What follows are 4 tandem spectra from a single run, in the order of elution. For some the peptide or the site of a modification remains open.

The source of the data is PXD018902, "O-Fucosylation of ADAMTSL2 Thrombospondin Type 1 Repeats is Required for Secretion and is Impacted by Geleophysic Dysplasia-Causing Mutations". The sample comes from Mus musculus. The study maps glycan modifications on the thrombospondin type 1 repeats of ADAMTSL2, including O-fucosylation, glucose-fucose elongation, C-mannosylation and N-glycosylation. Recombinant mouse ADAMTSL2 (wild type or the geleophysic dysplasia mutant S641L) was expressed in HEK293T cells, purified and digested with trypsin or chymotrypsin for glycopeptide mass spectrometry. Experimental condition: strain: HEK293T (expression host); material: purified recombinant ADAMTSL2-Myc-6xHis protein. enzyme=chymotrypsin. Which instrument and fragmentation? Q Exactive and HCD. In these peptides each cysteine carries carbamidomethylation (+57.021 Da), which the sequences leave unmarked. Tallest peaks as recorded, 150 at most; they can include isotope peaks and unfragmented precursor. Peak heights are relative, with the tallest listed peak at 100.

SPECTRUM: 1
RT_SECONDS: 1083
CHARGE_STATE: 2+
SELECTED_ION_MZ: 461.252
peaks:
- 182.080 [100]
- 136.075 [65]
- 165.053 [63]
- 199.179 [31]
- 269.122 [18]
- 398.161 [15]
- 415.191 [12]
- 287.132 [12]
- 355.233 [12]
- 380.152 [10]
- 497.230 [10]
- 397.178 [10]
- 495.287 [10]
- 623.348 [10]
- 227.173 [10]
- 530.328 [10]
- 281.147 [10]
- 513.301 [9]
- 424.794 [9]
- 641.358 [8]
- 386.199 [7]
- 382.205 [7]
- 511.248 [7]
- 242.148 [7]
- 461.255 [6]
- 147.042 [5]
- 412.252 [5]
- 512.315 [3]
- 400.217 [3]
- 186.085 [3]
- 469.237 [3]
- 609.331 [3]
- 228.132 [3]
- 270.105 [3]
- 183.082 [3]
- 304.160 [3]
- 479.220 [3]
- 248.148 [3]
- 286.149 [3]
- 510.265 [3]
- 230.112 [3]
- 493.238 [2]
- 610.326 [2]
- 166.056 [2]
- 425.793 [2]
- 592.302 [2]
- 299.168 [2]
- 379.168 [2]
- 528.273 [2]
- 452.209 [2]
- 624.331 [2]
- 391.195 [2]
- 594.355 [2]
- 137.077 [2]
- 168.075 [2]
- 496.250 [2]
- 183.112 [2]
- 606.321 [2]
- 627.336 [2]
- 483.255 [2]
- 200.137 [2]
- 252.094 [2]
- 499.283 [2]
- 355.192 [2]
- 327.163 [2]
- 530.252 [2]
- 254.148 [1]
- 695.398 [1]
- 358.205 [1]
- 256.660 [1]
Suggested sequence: LIQGTQVY
Probability: 0.90
Protein's organism: Mus musculus; Observed mass: 920.489 Da
Peak labels:
| m/z | ion |
|---|---|
| 136.08 | Y immonium |
| 137.08 | Y immonium M+1 |
| 182.08 | y1 |
| 183.08 | y1 M+1 |
| 186.09 | internal QG |
| 199.18 | a2 |
| 200.14 | internal QV-CO |
| 227.17 | b2 |
| 228.13 | internal QV |
| 230.11 | internal TQ |
| 242.15 | internal IQ |
| 269.12 | internal QGT-H2O |
| 281.15 | y2 |
| 287.13 | internal QGT |
| 299.17 | internal IQG |
| 355.23 | b3 |
| 386.20 | internal GTQV |
| 391.20 | y3-H2O |
| 400.22 | internal IQGT |
| 412.25 | b4 |
| 415.19 | internal QGTQ |
| 461.26 | p^2 |
| 495.29 | b5-H2O |
| 513.30 | b5 |
| 623.35 | b6-H2O |
| 624.33 | b6-NH3 |
| 641.36 | b6 |

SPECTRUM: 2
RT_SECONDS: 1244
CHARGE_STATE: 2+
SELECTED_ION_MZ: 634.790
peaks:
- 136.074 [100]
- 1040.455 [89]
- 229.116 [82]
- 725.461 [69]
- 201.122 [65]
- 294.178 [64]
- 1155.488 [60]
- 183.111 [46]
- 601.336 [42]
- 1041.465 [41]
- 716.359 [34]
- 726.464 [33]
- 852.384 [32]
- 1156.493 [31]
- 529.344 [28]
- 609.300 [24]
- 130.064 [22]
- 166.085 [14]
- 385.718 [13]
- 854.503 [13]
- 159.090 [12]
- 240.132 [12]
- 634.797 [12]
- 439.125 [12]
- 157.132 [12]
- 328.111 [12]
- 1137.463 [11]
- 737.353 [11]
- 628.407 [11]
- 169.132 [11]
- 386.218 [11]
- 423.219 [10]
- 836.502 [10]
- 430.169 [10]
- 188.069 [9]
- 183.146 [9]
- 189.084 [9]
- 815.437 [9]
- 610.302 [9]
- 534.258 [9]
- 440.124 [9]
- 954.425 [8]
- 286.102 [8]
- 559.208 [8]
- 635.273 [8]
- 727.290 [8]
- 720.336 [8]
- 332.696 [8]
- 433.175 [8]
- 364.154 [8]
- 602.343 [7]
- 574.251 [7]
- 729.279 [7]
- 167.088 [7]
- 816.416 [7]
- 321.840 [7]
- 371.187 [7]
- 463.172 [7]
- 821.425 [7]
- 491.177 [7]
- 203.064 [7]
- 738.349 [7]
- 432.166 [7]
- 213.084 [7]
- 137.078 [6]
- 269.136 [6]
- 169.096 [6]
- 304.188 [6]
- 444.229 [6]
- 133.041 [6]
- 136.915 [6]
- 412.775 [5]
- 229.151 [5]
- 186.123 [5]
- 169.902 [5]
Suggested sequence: LDSTDQWEKF
Probability: 0.99
Protein's organism: Bos taurus; Observed mass: 1267.565 Da
Peak labels:
| m/z | ion |
|---|---|
| 159.09 | W immonium |
| 166.09 | y1 |
| 189.08 | internal ST |
| 201.12 | a2 |
| 203.06 | internal DS |
| 229.12 | b2 |
| 294.18 | y2 |
| 423.22 | y3 |
| 430.17 | internal DQW |
| 432.17 | internal STDQ |
| 559.21 | internal DQWE |
| 609.30 | y4 |
| 610.30 | y4 M+1 |
| 720.34 | y5-NH3 |
| 737.35 | y5 |
| 852.38 | y6 |
| 1040.46 | y8 |
| 1041.47 | y8 M+1 |
| 1137.46 | y9-H2O |
| 1155.49 | y9 |
| 1156.49 | y9 M+1 |

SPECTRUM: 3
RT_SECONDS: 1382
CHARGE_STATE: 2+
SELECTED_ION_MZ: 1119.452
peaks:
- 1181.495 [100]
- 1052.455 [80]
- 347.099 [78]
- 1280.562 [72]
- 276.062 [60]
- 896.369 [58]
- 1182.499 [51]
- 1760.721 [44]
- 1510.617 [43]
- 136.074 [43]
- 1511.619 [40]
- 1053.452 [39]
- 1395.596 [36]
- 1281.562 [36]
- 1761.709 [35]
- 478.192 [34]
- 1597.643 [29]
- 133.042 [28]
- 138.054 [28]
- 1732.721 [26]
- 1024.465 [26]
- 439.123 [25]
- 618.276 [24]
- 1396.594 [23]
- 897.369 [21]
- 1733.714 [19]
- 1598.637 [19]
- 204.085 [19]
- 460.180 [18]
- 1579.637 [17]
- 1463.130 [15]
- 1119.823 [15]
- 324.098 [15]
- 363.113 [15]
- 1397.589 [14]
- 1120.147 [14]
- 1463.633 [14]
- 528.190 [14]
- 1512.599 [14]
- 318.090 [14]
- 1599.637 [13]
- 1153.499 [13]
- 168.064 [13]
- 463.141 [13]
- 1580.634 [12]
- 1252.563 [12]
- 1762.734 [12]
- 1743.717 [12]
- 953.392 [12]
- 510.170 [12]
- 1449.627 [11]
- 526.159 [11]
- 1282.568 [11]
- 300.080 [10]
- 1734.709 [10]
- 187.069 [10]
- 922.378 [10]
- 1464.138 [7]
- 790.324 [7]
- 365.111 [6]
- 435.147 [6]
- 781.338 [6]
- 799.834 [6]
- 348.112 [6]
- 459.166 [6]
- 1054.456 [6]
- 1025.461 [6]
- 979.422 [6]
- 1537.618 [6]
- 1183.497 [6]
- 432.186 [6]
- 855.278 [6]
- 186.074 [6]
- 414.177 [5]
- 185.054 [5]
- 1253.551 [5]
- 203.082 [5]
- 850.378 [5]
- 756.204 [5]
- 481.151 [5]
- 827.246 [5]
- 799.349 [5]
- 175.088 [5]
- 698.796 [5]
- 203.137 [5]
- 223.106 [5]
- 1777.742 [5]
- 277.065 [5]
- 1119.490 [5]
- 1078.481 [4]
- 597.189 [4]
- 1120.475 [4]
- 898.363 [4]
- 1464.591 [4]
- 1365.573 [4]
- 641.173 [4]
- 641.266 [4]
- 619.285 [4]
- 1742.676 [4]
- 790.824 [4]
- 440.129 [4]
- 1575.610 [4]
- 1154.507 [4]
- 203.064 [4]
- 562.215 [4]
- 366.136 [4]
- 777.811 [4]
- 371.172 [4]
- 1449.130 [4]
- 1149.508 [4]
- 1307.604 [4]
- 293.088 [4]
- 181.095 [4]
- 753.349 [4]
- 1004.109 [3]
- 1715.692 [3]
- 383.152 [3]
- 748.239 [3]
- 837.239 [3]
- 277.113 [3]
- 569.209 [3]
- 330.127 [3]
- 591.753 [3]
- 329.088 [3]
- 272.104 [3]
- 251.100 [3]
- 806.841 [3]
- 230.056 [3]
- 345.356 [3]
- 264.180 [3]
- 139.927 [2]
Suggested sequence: AMCVRYDGVEVDDSYCDAL
Probability: 0.99
Protein's organism: Mus musculus; Observed mass: 2236.889 Da
Peak labels:
| m/z | ion |
|---|---|
| 133.04 | C(cam) immonium |
| 136.07 | Y immonium |
| 175.09 | a2 |
| 185.05 | internal DS-H2O |
| 187.07 | internal DA |
| 203.06 | internal DS |
| 203.08 | b2 |
| 203.14 | y2 |
| 223.11 | internal SY-CO |
| 251.10 | internal SY |
| 276.06 | internal CD |
| 277.07 | internal CD M+1 |
| 300.08 | internal DDS-H2O |
| 318.09 | internal DDS |
| 324.10 | internal YC |
| 330.13 | internal VDD |
| 347.10 | internal CDA |
| 363.11 | b3 |
| 439.12 | internal YCD |
| 440.13 | internal YCD M+1 |
| 459.17 | internal EVDD |
| 460.18 | y4-H2O |
| 478.19 | y4 |
| 481.15 | internal DDSY |
| 526.16 | internal DSYC |
| 618.28 | b5 |
| 619.29 | b5 M+1 |
| 641.27 | y5 |
| 753.35 | a6 |
| 781.34 | b6 |
| 790.32 | b14-H2O^2 |
| 790.82 | b14-H2O^2 M+1 |
| 896.37 | b7 |
| 897.37 | b7 M+1 |
| 953.39 | b8 |
| 1024.47 | a9 |
| 1025.46 | a9 M+1 |
| 1052.46 | b9 |
| 1053.45 | b9 M+1 |
| 1054.46 | b9 M+2 |
| 1153.50 | a10 |
| 1154.51 | a10 M+1 |
| 1181.50 | b10 |
| 1182.50 | b10 M+1 |
| 1183.50 | b10 M+2 |
| 1252.56 | a11 |
| 1280.56 | b11 |
| 1281.56 | b11 M+1 |
| 1282.57 | b11 M+2 |
| 1395.60 | b12 |
| 1396.59 | b12 M+1 |
| 1397.59 | b12 M+2 |
| 1510.62 | b13 |
| 1511.62 | b13 M+1 |
| 1579.64 | b14-H2O |
| 1580.63 | b14-H2O M+1 |
| 1597.64 | b14 |
| 1598.64 | b14 M+1 |
| 1599.64 | b14 M+2 |
| 1732.72 | a15 |
| 1733.71 | a15 M+1 |
| 1734.71 | a15 M+2 |
| 1742.68 | b15-H2O |
| 1760.72 | b15 |

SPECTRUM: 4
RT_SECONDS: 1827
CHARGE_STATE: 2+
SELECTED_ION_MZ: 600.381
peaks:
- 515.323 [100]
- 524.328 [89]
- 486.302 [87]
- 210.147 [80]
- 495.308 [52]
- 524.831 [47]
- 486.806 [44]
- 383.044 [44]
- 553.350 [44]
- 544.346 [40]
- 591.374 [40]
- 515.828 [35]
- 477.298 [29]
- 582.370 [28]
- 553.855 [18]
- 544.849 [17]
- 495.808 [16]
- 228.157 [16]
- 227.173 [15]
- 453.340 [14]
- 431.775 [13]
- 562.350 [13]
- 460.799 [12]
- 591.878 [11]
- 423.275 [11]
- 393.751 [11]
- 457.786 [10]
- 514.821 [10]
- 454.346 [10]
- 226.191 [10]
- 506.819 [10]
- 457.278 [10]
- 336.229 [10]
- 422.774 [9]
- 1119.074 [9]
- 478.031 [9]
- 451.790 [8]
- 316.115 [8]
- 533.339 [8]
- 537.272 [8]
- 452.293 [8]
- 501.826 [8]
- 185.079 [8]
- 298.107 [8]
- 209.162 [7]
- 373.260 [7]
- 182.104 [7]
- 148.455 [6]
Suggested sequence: unassigned
Observed mass: 1198.747 Da